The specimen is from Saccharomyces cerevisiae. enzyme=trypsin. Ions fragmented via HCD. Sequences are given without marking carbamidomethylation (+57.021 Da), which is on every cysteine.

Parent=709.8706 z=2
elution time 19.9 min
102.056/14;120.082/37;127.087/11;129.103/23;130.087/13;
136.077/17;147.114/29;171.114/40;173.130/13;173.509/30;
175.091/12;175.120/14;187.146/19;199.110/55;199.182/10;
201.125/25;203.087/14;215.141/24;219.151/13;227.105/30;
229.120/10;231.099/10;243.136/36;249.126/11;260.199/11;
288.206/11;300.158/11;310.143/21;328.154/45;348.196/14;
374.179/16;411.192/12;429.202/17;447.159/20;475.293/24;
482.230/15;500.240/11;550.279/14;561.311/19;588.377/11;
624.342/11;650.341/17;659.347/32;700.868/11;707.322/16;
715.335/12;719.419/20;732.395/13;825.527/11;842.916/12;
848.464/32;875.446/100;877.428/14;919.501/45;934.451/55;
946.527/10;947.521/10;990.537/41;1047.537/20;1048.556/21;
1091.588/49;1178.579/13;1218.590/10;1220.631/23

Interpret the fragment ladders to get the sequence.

From precursor m/z 709.8706 and charge 2+, the neutral mass comes to 1417.727 Da.

Start at 19.018 (water plus a proton) and follow the y series from the C-terminus:
y1 147.114: +128.096 = K
y2 260.199: +113.085 = L/I
y4 475.293: +215.094 = a gap (could be N + T, or Q + S, in either order)
y5 588.377: +113.084 = L/I
y6 719.419: +131.042 = M
y7 848.464: +129.045 = E
y8 919.501: +71.037 = A
y9 990.537: +71.036 = A
y10 1091.588: +101.051 = T
y11 1220.631: +129.043 = E
The gap from the last y ion to the whole peptide (MH+) is 198.10, which corresponds to a gap (could be P + T, in either order)

From a start of one proton (1.007), the b ions read from the N-terminal end:
b2 199.110: +198.103 = a gap (could be P + T, in either order)
b3 328.154: +129.044 = E
b4 429.202: +101.048 = T
b5 500.240: +71.038 = A

Reading, N- to C-terminus: [198.103]ETAAEML[215.094]LK (unresolved stretches are given as masses). Mass does not tell L from I, so L stands for either.

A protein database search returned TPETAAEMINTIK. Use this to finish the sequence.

198.103: TP, 198.100 by calculation
215.094: NT, 215.091 by calculation
Its calculated mass is 1417.712 Da, and the precursor gives 1417.727.

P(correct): 99%
Annotated peaks: {"y1": 147.114, "y2": 260.199, "y4": 475.293, "y5": 588.377, "y6": 719.419, "y7": 848.464, "y8": 919.501, "y9": 990.537, "y10": 1091.588, "y11": 1220.631, "y12++": 659.347, "b2": 199.110, "b3": 328.154, "b4": 429.202, "b5": 500.240, "y1-H2O": 129.103, "y1-NH3": 130.087, "y12-H2O++": 650.341, "b3-H2O": 310.143, "b4-H2O": 411.192, "b5-H2O": 482.230, "a2": 171.114, "a3": 300.158, "p-H2O++": 700.868, "int. TI-CO": 187.146, "int. TI": 215.141, "int. PE": 227.105, "int. ET": 231.099, "int. EMI": 374.179, "imm. E": 102.056}